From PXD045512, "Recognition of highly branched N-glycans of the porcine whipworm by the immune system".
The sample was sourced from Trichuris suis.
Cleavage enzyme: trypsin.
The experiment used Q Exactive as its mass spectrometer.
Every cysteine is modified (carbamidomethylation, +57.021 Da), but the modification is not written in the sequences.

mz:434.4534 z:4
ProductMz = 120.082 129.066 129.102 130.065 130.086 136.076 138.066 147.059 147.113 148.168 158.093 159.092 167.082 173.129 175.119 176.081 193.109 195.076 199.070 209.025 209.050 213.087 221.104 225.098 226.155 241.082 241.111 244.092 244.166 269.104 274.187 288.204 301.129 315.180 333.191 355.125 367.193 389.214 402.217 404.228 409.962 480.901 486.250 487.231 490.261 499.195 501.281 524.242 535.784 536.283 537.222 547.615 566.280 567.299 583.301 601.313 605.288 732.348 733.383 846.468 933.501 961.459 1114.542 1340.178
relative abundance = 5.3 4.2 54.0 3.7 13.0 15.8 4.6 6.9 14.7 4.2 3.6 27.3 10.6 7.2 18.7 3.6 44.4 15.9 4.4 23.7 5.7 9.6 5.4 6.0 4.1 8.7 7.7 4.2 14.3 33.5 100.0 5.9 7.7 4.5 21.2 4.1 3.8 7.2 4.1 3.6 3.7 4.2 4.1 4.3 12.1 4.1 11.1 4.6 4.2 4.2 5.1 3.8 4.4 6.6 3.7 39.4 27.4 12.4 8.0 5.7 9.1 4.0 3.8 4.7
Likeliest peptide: EENEYHSLKDTDVR, confident, 99%
Chemical formula: C72H111N21O29; Theoretical neutral mass: 1733.7857 Da; Error: -0.7 ppm
Fragment annotation: 175.119 = y1; 274.187 = y2; 389.214 = y3; 490.261 = y4; 605.288 = y5; 733.383 = y6; 367.193 = y6 2+; 846.468 = y7; 933.501 = y8; 535.784 = y9 2+; 158.093 = y1-NH3; 241.082 = b2-H2O; 355.125 = b3-H2O; 136.076 = imm Y; 536.283 = y9 2+ M+1